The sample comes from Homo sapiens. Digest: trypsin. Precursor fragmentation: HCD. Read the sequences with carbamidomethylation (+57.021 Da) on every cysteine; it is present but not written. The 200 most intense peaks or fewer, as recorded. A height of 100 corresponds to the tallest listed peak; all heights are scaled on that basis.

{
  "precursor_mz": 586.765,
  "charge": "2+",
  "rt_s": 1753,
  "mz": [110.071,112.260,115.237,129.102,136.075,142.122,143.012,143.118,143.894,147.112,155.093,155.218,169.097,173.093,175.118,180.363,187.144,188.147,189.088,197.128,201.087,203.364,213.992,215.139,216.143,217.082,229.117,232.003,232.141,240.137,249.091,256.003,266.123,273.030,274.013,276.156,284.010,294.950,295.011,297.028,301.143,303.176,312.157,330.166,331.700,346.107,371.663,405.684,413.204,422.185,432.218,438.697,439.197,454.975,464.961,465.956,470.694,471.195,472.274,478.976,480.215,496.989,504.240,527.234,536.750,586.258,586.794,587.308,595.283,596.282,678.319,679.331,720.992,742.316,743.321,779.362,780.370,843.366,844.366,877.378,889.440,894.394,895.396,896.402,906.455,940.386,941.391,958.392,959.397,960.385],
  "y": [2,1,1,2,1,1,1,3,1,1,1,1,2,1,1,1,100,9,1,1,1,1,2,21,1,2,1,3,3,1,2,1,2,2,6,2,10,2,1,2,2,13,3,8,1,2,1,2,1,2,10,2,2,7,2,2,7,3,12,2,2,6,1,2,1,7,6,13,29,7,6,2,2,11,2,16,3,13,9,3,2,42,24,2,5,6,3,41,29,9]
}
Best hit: TLDTM(+15.99)YEAGR
Match confidence: very strong
Close rivals: nothing close
Modifications: oxidation on M5; Share of listed intensity explained: 75%; Protein's organism: Homo sapiens; Measured neutral mass: 1171.515 Da
Peak annotations: 136.08 imm(Y), 173.09 internal-EA-CO, 175.12 y1, 187.14 a2, 188.15 a2 iso1, 189.09 internal-DT-CO, 197.13 b2-H2O, 201.09 internal-EA, 215.14 b2, 216.14 b2 iso1, 217.08 internal-DT, 229.12 internal-LD, 232.14 y2, 249.09 internal-TM(+15.99), 303.18 y3, 312.16 b3-H2O, 330.17 b3, 371.66 y6++, 413.20 b4-H2O, 422.19 y7++, 432.22 y4, 470.69 y8-H2O++, 471.20 y8-H2O++ iso1, 527.23 y9-H2O++, 595.28 y5, 596.28 y5 iso1, 678.32 y6-CH4SO, 742.32 y6, 743.32 y6 iso1, 779.36 y7-CH4SO, 780.37 y7-CH4SO iso1, 843.37 y7, 844.37 y7 iso1, 894.39 y8-CH4SO, 895.40 y8-CH4SO iso1, 896.40 y8-CH4SO iso2, 940.39 y8-H2O, 941.39 y8-H2O iso1, 958.39 y8, 959.40 y8 iso1